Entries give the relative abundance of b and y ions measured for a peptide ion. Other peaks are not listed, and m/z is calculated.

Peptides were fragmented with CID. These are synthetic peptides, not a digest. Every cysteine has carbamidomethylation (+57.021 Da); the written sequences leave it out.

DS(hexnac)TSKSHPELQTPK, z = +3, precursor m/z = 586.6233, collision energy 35
m=406.729 i=110 "y7 2+";
m=473.272 i=10 "y4";
m=507.193 i=10 "b3";
m=518.775 i=999 "y9 2+";
m=522.236 i=70 "b8 2+";
m=626.338 i=10 "y11 2+";
m=676.862 i=10 "y12 2+";
m=812.451 i=30 "y7";
m=946.411 i=40 "b7";
m=1036.542 i=20 "y9"

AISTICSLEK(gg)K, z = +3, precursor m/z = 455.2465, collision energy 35
m=185.128 i=60 "b2";
m=389.251 i=10 "y2";
m=439.724 i=20 "y6 2+";
m=496.266 i=20 "y7 2+";
m=518.293 i=30 "y3";
m=546.790 i=30 "y8 2+";
m=590.306 i=999 "y9 2+";
m=631.377 i=10 "y4";
m=718.409 i=10 "y5"

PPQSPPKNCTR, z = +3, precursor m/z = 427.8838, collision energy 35
m=175.119 i=60 "y1";
m=195.113 i=40 "b2";
m=275.624 i=110 "y4 2+";
m=276.167 i=80 "y2";
m=323.171 i=140 "b3";
m=339.671 i=20 "y5 2+";
m=366.706 i=30 "b7 2+";
m=388.198 i=80 "y6 2+";
m=410.203 i=889 "b4";
m=423.727 i=50 "b8 2+";
m=436.197 i=120 "y3";
m=436.724 i=90 "y7 2+";
m=480.240 i=150 "y8 2+";
m=503.742 i=60 "b9 2+";
m=507.256 i=150 "b5";
m=544.269 i=60 "y9 2+";
m=550.240 i=609 "y4";
m=554.266 i=20 "b10 2+";
m=592.796 i=999 "y10 2+";
m=604.309 i=60 "b6";
m=678.335 i=40 "y5";
m=732.404 i=110 "b7";
m=775.388 i=50 "y6";
m=872.441 i=20 "y7";
m=959.473 i=20 "y8"

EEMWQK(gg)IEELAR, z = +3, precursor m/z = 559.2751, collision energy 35
m=175.119 i=40 "y1";
m=244.645 i=20 "y4 2+";
m=246.156 i=140 "y2";
m=259.092 i=40 "b2";
m=309.166 i=50 "y5 2+";
m=359.240 i=170 "y3";
m=365.708 i=110 "y6 2+";
m=390.133 i=30 "b3";
m=473.708 i=110 "b6 2+";
m=486.777 i=410 "y7 2+";
m=488.283 i=519 "y4";
m=530.250 i=180 "b7 2+";
m=550.807 i=729 "y8 2+";
m=576.212 i=30 "b4";
m=594.771 i=30 "b8 2+";
m=617.325 i=999 "y5";
m=643.846 i=220 "y9 2+";
m=659.293 i=40 "b9 2+";
m=704.271 i=50 "b5";
m=709.366 i=250 "y10 2+";
m=715.835 i=40 "b10 2+";
m=730.409 i=150 "y6";
m=773.888 i=20 "y11 2+";
m=946.409 i=20 "b6";
m=972.547 i=10 "y7"

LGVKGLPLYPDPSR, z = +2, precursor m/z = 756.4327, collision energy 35
m=359.204 i=500 "y3";
m=398.276 i=30 "b4";
m=455.298 i=50 "b5";
m=568.382 i=470 "b6";
m=571.283 i=160 "y5";
m=621.846 i=130 "y11 2+";
m=665.434 i=20 "b7";
m=669.377 i=10 "b13 2+";
m=671.380 i=30 "y12 2+";
m=699.891 i=20 "y13 2+";
m=734.347 i=90 "y6";
m=778.519 i=50 "b8";
m=847.431 i=20 "y7";
m=941.582 i=190 "b9";
m=944.484 i=999 "y8";
m=1057.568 i=70 "y9";
m=1114.589 i=340 "y10";
m=1153.662 i=500 "b11";
m=1242.684 i=20 "y11"